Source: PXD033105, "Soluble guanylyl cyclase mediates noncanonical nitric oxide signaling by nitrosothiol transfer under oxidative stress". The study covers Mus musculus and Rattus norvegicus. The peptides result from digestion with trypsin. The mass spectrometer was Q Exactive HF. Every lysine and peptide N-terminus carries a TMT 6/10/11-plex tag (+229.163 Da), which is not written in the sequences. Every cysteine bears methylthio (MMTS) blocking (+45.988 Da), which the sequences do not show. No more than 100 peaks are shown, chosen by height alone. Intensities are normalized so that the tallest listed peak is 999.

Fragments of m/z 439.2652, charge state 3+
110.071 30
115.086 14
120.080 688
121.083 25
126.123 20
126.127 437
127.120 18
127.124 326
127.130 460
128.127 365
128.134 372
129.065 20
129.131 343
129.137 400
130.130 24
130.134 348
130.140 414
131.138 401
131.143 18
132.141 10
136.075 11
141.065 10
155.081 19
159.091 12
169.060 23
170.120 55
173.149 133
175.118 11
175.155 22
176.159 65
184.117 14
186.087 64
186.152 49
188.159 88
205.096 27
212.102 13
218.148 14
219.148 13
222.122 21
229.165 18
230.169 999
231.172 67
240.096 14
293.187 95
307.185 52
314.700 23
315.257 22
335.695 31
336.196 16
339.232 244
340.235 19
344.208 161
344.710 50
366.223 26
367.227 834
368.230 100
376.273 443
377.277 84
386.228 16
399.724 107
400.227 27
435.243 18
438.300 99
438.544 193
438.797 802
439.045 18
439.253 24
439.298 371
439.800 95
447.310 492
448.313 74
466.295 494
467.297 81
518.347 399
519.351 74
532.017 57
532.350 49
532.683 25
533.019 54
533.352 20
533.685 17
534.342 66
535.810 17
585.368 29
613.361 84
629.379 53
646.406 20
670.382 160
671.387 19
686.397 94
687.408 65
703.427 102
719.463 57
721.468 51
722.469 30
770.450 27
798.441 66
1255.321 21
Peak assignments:
y1 +K 376.273
y2 +A 447.310
y3 +A 518.347
y4 +Q 646.406
y5 +G 703.427
b1 +H 367.227
b1++ 184.117
b2 +V 466.295
b3 +F 613.361
b3++ 307.185
b4 +G 670.382
b4++ 335.695
b5 +Q 798.441
b5++ 399.724
b6++ +A 435.243
y4-NH3 629.379
y5-NH3 686.397
a1 339.232
a3 585.368
a5 770.450
int. GQ 186.087
int. FG 205.096
H immonium 110.071
F immonium 120.080
tag ion 230.169
reporter ion 126.123
reporter ion 126.127
reporter ion 127.120
reporter ion 127.124
reporter ion 127.130
reporter ion 128.127
reporter ion 128.134
reporter ion 129.131
reporter ion 129.137
reporter ion 130.130
reporter ion 130.134
reporter ion 130.140
reporter ion 131.138
reporter ion 131.143
F immonium M+1 121.083
reporter ion M+1 132.141
tag ion M+1 231.172
b4++ M+1 336.196
a1 M+1 340.235
b1 M+1 368.230
y1 M+1 377.277
b5++ M+1 400.227
y2 M+1 448.313
b2 M+1 467.297
y3 M+1 519.351
b4 M+1 671.387
Match: HVFGQAAK [0.99]
Mods: only the fixed ones
Formula: C55[13C]8H100N14[15N]2O14
Calculated mass: 1314.7814 Da
Precursor error: -5.8 ppm
Intensity explained: 76%
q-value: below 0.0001
Measured neutral mass: 1314.774 Da
Residues the ladder does not order: none